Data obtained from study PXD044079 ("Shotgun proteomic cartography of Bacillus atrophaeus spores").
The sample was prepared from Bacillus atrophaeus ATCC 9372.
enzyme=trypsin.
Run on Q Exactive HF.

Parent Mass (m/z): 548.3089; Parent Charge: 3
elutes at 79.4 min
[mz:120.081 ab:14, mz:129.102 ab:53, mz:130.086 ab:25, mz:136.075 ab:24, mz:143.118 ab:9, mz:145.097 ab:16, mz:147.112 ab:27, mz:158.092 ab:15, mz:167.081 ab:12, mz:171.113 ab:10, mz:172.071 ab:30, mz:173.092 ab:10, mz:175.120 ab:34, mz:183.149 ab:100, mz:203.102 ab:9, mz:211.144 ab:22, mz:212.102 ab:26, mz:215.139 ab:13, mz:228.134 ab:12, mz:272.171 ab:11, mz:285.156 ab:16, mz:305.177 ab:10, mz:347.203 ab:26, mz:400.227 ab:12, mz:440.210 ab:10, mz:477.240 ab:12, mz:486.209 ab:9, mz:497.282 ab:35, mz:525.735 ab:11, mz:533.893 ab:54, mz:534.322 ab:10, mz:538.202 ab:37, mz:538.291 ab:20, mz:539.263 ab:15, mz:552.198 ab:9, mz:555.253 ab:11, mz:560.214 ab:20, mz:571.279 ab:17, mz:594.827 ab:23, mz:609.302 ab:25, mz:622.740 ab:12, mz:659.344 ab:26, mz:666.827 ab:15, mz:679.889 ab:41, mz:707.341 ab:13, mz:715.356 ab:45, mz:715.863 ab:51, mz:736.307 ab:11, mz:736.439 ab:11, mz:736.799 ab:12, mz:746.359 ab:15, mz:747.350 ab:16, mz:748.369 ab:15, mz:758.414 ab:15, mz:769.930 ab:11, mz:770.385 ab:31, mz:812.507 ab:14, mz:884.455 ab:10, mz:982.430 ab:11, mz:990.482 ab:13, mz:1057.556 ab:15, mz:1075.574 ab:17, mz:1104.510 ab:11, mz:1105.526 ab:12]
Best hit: NGLGLIAEDRIVGTSK (probable)
Mods: none | Chemical formula: C70H123N21O24 | Precursor error: -0.1 ppm | Explained intensity: 21% | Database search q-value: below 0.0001 | Source protein: Signal peptidase I (BATR1942_04970, A0ABM5LVM0) | Protein positions: 165-180 | Protein's organism: Bacillus atrophaeus | Observed mass: 1641.905 Da | Residues the ladder does not order: N1-G2, G4-L5, A7-S15
Annotation:
[mz:120.081 ab:14 <?>, mz:129.102 ab:53 <y1-H2O>, mz:130.086 ab:25 <y1-NH3>, mz:136.075 ab:24 <?>, mz:143.118 ab:9 <?>, mz:145.097 ab:16 <?>, mz:147.112 ab:27 <y1>, mz:158.092 ab:15 <?>, mz:167.081 ab:12 <?>, mz:171.113 ab:10 <?>, mz:172.071 ab:30 <b2>, mz:173.092 ab:10 <?>, mz:175.120 ab:34 <?>, mz:183.149 ab:100 <?>, mz:203.102 ab:9 <?>, mz:211.144 ab:22 <?>, mz:212.102 ab:26 <?>, mz:215.139 ab:13 <?>, mz:228.134 ab:12 <?>, mz:272.171 ab:11 <?>, mz:285.156 ab:16 <b3>, mz:305.177 ab:10 <?>, mz:347.203 ab:26 <?>, mz:400.227 ab:12 <?>, mz:440.210 ab:10 <?>, mz:477.240 ab:12 <?>, mz:486.209 ab:9 <?>, mz:497.282 ab:35 <?>, mz:525.735 ab:11 <?>, mz:533.893 ab:54 <?>, mz:534.322 ab:10 <?>, mz:538.202 ab:37 <?>, mz:538.291 ab:20 <y10^2+>, mz:539.263 ab:15 <?>, mz:552.198 ab:9 <?>, mz:555.253 ab:11 <?>, mz:560.214 ab:20 <?>, mz:571.279 ab:17 <?>, mz:594.827 ab:23 <y11^2+>, mz:609.302 ab:25 <?>, mz:622.740 ab:12 <?>, mz:659.344 ab:26 <?>, mz:666.827 ab:15 <?>, mz:679.889 ab:41 <y13^2+>, mz:707.341 ab:13 <?>, mz:715.356 ab:45 <?>, mz:715.863 ab:51 <?>, mz:736.307 ab:11 <?>, mz:736.439 ab:11 <y14^2+>, mz:736.799 ab:12 <?>, mz:746.359 ab:15 <?>, mz:747.350 ab:16 <?>, mz:748.369 ab:15 <?>, mz:758.414 ab:15 <?>, mz:769.930 ab:11 <?>, mz:770.385 ab:31 <?>, mz:812.507 ab:14 <?>, mz:884.455 ab:10 <?>, mz:982.430 ab:11 <?>, mz:990.482 ab:13 <?>, mz:1057.556 ab:15 <y10-H2O>, mz:1075.574 ab:17 <y10>, mz:1104.510 ab:11 <?>, mz:1105.526 ab:12 <?>]